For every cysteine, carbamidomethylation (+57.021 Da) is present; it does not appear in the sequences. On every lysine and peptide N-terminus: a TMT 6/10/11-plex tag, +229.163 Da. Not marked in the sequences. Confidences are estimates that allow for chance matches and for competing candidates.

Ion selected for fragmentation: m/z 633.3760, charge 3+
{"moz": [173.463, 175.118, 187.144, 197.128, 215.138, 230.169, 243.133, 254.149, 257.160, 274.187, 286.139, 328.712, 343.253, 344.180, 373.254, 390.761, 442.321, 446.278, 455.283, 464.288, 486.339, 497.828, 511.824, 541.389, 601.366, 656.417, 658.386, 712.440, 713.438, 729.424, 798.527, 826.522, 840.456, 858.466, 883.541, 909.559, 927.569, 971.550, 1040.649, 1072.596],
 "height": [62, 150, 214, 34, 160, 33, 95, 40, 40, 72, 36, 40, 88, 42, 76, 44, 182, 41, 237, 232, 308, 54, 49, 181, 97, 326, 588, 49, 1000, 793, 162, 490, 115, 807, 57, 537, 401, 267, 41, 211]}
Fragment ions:
b5	713.44
y8	858.47
y7	729.42
y6	658.39
b7-H2O	909.56
b6	826.52
b7	927.57
b4	656.42
y4	486.34
y9	971.55
IT-CO internal	187.14
y10	1072.60
b2	442.32
b3	541.39
a6	798.53
IT internal	215.14
y1	175.12
y8-H2O	840.46
y5	601.37
LE internal	243.13
b1	343.25
y3	373.25
y2	274.19
TLE internal	344.18
b8	1040.65
y2-NH3	257.16
DGI internal	286.14
IT-H2O internal	197.13
intact tag	230.17
Match: LVVDGITLEAGDLVVR
Est. probability: 0.99
Other possibilities: none close
Mods: only the fixed ones
Precursor mass error: -1.3 ppm
Share of listed intensity explained: 89%
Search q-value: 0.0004
Source protein: Isoleucine--tRNA ligase, cytoplasmic (CTHT_0007350, G0RYN8)
Position in protein: 930-945
Taxon: Chaetomium thermophilum
Measured neutral mass: 1897.106 Da
Residues whose order the peaks leave open: none

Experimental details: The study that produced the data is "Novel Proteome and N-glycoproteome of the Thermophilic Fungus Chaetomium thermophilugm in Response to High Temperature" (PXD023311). Source organism: Thermochaetoides thermophila. Experimental condition: strain: CGMCC 3.17990; material: mycelium; medium: CCM medium; time: 3 days growth; temperature: 30, 50 and 55 °C mixed in one TMT set; fraction: 2. The digest was prepared with trypsin. How were the spectra acquired? On Q Exactive Plus, using HCD.